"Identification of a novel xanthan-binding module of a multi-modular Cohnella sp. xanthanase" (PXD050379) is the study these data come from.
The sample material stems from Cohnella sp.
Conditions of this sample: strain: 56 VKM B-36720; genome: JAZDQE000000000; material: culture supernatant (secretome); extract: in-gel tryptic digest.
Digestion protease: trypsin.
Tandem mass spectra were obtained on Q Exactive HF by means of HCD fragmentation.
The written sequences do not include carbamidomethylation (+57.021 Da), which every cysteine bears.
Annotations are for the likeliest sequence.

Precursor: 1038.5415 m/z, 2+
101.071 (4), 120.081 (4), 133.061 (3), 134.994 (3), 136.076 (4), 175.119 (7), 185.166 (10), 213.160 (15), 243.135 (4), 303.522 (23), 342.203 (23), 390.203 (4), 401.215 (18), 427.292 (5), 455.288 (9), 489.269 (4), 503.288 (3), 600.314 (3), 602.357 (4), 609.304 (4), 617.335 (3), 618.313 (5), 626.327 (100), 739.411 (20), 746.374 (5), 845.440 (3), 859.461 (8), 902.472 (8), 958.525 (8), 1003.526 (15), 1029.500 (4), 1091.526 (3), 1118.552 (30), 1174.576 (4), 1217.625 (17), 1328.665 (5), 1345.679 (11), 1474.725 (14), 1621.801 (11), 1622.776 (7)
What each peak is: 175.12 y1 | 401.22 y3 | 626.33 y5 | 739.41 y6 | 902.47 y7 | 1003.53 y8 | 1118.55 y9 | 1217.63 y10 | 1345.68 y11 | 1474.73 y12 | 1621.80 y13 | 213.16 b2 | 342.20 b3 | 455.29 b4 | 602.36 b5 | 859.46 b7 | 958.53 b8 | 600.31 y10-H2O++ | 185.17 a2 | 427.29 a4 | 243.14 int(EL) | 390.20 int(ELF) | 489.27 int(VELF) | 101.07 imm(Q) | 120.08 imm(F) | 136.08 imm(Y)
Likeliest peptide: IVELFEQVDTYIPQPER - very high
Mods: none
Formula: C95H146N22O30
Monoisotopic mass: 2075.0575 Da
Precursor mass error: +5.3 ppm
Matched intensity: 83%
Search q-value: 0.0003
Protein: Elongation factor Tu (tuf, A0ABT6T976)
Neutral mass: 2075.068 Da